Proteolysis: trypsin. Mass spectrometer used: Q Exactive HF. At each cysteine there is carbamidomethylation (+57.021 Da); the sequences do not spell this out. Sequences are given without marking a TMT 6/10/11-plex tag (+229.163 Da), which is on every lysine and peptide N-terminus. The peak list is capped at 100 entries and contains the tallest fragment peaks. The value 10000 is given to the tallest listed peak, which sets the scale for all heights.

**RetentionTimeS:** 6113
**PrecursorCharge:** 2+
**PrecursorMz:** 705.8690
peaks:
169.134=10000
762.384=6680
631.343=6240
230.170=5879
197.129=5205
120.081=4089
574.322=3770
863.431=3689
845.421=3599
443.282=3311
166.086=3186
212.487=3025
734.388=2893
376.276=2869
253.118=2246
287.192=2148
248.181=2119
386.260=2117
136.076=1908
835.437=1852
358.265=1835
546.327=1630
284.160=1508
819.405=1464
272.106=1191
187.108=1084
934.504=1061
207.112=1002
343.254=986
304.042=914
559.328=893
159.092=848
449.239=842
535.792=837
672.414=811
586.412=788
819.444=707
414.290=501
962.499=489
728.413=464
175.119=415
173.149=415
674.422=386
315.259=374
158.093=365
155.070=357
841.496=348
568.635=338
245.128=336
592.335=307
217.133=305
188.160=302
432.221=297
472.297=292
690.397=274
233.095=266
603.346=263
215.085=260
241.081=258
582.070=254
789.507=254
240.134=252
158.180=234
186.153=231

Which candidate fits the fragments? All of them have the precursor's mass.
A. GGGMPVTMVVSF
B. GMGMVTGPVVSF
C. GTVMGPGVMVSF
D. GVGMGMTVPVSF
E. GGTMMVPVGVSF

The answer is D. Matching b and y ions: 3 for A, 4 for B, 3 for C, 11 for D and 4 for E.

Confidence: 99%
What each peak is:
* 166.086 = y1 +F
* 253.118 = y2 +S
* 449.239 = y4 +PV
* 287.192 = b1 +G
* 386.260 = b2 +V
* 443.282 = b3 +G
* 574.322 = b4 +M
* 631.343 = b5 +G
* 762.384 = b6 +M
* 863.431 = b7 +T
* 962.499 = b8 +V
* 819.405 = y8-H2O
* 845.421 = b7-H2O
* 358.265 = a2
* 546.327 = a4
* 603.346 = a5
* 734.388 = a6
* 835.437 = a7
* 934.504 = a8
* 169.134 = int VP-CO
* 187.108 = int VS
* 197.129 = int VP
* 215.085 = int MT-H2O
* 233.095 = int MT
* 284.160 = int PVS
* 120.081 = Imm-F
* 230.170 = cleaved tag